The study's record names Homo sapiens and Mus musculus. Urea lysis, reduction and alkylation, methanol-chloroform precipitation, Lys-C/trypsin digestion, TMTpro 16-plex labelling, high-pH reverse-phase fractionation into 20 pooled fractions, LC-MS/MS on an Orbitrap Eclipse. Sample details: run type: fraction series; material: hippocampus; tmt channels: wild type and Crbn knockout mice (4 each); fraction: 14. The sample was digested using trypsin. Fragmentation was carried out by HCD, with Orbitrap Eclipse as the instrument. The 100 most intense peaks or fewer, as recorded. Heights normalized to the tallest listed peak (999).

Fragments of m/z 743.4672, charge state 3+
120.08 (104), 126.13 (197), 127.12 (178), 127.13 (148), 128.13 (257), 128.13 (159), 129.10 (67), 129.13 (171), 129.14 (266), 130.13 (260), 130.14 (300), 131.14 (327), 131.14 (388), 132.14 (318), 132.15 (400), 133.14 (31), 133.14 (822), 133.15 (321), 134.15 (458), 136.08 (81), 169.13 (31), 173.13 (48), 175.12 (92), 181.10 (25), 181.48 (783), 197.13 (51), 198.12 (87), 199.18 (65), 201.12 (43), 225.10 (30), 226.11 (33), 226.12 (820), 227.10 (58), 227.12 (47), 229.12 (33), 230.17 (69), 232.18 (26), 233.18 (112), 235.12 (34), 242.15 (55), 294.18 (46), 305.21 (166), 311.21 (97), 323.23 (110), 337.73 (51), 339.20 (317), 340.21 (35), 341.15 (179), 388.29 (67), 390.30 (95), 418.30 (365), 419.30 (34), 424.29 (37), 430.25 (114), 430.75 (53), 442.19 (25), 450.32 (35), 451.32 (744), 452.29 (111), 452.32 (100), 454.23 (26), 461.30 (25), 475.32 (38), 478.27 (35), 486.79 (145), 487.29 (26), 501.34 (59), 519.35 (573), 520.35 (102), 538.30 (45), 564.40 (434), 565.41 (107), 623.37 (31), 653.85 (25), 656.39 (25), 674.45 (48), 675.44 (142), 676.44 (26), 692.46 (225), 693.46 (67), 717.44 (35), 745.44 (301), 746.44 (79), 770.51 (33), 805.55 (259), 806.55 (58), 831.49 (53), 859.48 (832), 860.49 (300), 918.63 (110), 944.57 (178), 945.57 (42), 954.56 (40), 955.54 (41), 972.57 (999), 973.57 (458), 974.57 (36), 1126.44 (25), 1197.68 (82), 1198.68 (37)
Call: [TMTpro]-ITPENLPQILLQLK[TMTpro]
Conf.: 0.99
Molecular formula: C91[13C]14H180N20[15N]4O27; Calculated monoisotopic mass: 2227.3801 Da; Backbone bonds with an ion: 11 of 13; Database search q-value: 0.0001; Precursor neutral mass: 2227.380 Da; Order not fixed by the main ion series: P3-E4, P7-Q8
Ion assignments:
reporter ion	126.13
reporter ion	127.12
reporter ion	127.13
reporter ion	128.13
reporter ion	128.13
reporter ion	129.13
reporter ion	129.14
reporter ion	130.13
reporter ion	130.14
reporter ion	131.14
reporter ion	131.14
reporter ion	132.14
reporter ion	132.15
reporter ion	133.14
reporter ion	133.14
reporter ion	133.15
reporter ion	134.15
internal PQ-CO	198.12
internal PQ	226.12
internal PE	227.10
internal PQ isotope	227.12
internal QI	242.15
whole tag	305.21
internal LPQ	339.20
internal LPQ isotope	340.21
internal PEN	341.15
a1	390.30
b1	418.30
b1 isotope	419.30
internal TPEN	442.19
y1	451.32
internal LPQI	452.29
y1 isotope	452.32
internal PENL	454.23
b2-H2O	501.34
b2	519.35
b2 isotope	520.35
y2	564.40
y2 isotope	565.41
y3-H2O	674.45
y3-NH3	675.44
y3-NH3 isotope	676.44
y3	692.46
y3 isotope	693.46
a4	717.44
b4	745.44
b4 isotope	746.44
y4	805.55
y4 isotope	806.55
a5	831.49
b5	859.48
b5 isotope	860.49
y5	918.63
a6	944.57
a6 isotope	945.57
b6-H2O	954.56
b6-NH3	955.54
b6	972.57
b6 isotope	973.57
b6 2nd isotope	974.57
b8	1197.68
b8 isotope	1198.68